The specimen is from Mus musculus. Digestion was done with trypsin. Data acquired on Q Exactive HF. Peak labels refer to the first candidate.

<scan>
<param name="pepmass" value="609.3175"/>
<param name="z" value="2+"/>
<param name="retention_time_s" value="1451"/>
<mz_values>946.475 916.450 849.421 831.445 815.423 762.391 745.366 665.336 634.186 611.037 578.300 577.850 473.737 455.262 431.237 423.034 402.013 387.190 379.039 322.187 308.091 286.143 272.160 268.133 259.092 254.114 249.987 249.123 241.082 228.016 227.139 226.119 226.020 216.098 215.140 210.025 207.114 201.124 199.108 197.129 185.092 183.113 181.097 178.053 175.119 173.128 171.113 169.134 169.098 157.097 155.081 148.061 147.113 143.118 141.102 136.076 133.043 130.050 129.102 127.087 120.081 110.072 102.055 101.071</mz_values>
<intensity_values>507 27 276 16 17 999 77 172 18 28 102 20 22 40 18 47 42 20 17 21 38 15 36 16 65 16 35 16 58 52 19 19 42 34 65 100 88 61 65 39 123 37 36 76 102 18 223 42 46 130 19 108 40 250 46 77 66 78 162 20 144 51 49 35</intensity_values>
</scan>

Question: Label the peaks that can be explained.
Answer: 101.071: imm Q; 120.081: imm F; 143.118: a2; 157.097: int PS-CO; 171.113: b2; 173.128: int VT-CO; 175.119: y1; 181.097: int TP-H2O; 183.113: int VT-H2O; 185.092: int PS; 199.108: int TP; 201.124: int VT; 272.160: b3; 431.237: y3; 473.737: y8^2+; 578.300: y4; 665.336: y5; 745.366: y6-NH3; 762.391: y6; 849.421: y7; 946.475: y8

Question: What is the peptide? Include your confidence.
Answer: AVTPSPSFQQR (confidence 99%)

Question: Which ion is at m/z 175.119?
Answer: Ion y1 is the peak at m/z 175.119: the last residue (R), charge 1+.

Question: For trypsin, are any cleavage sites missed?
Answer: None.

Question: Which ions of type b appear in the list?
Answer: b2 and b3.

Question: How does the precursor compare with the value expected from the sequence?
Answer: Calc. m/z 609.3173, error +0.3 ppm.